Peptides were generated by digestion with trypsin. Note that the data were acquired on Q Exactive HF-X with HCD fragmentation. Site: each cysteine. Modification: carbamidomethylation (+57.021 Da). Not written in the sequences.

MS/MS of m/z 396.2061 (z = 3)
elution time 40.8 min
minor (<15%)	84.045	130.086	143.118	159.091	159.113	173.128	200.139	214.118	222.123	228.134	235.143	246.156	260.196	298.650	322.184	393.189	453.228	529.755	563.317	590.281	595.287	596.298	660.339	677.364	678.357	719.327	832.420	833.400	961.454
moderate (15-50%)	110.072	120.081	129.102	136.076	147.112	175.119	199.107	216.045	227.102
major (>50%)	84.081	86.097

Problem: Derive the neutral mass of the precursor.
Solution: First m/z − 1.00728, then × 3: 1185.596 Da.

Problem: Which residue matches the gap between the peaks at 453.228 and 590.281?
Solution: The spacing comes out at 137.053. That corresponds to histidine (H), residue mass 137.059.

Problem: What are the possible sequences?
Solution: KPEIEHMFR
Match probability: 99%

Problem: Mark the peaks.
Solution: 175.12 y1 | 322.18 y2 | 453.23 y3 | 590.28 y4 | 719.33 y5 | 832.42 y6 | 961.45 y7 | 529.76 y8²⁺ | 84.05 imm. E-H2O | 84.08 imm. K-NH3 | 86.10 imm. L/I | 110.07 imm. H | 120.08 imm. F